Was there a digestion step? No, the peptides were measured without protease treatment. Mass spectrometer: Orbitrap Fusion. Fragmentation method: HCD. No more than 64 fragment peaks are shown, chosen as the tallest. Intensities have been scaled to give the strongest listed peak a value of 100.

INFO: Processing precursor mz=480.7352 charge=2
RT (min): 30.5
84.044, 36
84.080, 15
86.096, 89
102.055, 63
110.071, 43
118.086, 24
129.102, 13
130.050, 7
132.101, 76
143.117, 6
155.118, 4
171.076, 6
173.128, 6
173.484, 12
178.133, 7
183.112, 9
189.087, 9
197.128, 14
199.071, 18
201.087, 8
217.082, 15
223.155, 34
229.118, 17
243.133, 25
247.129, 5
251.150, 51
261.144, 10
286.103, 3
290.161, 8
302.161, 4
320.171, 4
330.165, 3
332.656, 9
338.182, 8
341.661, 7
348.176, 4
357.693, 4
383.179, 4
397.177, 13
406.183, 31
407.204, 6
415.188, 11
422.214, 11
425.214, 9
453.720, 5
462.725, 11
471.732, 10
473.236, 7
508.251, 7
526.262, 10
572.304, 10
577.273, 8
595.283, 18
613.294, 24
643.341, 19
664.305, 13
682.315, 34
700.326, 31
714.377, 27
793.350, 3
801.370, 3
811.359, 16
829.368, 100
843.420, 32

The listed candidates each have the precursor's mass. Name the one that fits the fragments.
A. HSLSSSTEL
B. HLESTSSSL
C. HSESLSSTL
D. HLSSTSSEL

Selected: D, HLSSTSSEL. The b and y ion matches total 7 for A, 4 for B, 3 for C and 11 for D.

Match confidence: 0.99
Fragment ions: E-H2O immonium 84.044 | L/I immonium 86.096 | E immonium 102.055 | H immonium 110.071 | y1 132.101 | int. ST-H2O 171.076 | int. ST 189.087 | int. SE-H2O 199.071 | int. SE 217.082 | a2 223.155 | y2-H2O 243.133 | b2 251.150 | y2 261.144 | b3-H2O 320.171 | y3-H2O 330.165 | b3 338.182 | b7-H2O++ 341.661 | y3 348.176 | b8-H2O++ 406.183 | b4-H2O 407.204 | b8++ 415.188 | b4 425.214 | precursor-H2O++ 471.732 | b5-H2O 508.251 | b5 526.262 | b6-H2O 595.283 | b6 613.294 | b7-H2O 682.315 | b7 700.326 | a8 801.370 | b8-H2O 811.359 | b8 829.368